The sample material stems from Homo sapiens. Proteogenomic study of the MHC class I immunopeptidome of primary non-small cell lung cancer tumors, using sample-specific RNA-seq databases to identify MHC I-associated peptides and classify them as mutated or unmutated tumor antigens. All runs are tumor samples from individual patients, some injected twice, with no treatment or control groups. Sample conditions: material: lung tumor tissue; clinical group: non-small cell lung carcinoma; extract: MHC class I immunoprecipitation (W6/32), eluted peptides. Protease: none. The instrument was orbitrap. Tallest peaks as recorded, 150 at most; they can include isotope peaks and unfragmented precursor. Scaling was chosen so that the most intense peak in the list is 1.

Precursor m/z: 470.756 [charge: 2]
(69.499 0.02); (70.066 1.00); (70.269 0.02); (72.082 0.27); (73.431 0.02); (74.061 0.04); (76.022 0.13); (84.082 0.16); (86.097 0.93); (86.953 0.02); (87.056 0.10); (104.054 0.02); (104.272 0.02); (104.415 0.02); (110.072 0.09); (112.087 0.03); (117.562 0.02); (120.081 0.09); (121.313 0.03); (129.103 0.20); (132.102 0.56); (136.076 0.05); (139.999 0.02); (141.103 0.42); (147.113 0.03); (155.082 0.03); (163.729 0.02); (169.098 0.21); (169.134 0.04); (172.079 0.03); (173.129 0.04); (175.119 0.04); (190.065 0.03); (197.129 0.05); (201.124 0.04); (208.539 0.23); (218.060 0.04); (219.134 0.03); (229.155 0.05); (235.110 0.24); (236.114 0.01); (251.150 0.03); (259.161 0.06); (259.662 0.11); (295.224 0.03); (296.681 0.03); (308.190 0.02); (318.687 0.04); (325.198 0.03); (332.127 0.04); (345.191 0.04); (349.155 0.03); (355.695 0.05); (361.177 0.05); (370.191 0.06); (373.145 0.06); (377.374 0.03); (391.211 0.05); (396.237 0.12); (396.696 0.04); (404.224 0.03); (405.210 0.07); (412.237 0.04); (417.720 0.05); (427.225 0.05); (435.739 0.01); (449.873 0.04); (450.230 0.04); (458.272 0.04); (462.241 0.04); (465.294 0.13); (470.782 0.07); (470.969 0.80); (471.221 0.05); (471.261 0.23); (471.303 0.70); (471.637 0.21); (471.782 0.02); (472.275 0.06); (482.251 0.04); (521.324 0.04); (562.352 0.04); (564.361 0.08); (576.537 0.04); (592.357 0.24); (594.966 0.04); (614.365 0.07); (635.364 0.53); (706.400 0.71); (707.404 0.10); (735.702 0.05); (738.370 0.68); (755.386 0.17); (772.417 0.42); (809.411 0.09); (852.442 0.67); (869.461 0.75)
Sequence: APARPVNCL (99%)
Elemental formula: C40H69N13O11S
Theoretical neutral mass: 939.4960 Da
Bond coverage: 6 of 8
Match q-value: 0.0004
Neutral mass: 939.497 Da
Residues whose order the peaks leave open: A3-R4, P5-V6
Explained peaks:
  70.066 P immonium
  72.082 V immonium
  86.097 L/I immonium
  87.056 N immonium
  112.087 R-NH3 immonium
  132.102 y1
  141.103 a2
  169.098 b2
  169.134 int. PV-CO
  190.065 int. NC-CO
  197.129 int. PV
  218.060 int. NC
  235.110 y2
  236.114 y2 M+1
  296.681 b6++
  325.198 int. PAR
  332.127 y3-NH3
  345.191 b7-NH3++
  349.155 y3
  396.237 b4
  396.696 b8-NH3++
  405.210 b8++
  462.241 p-NH3++
  521.324 int. PARPV
  564.361 a6
  592.357 b6
  635.364 int. PARPVN
  706.400 b7
  707.404 b7 M+1
  755.386 y7-NH3
  772.417 y7
  809.411 b8
  852.442 y8-NH3
  869.461 y8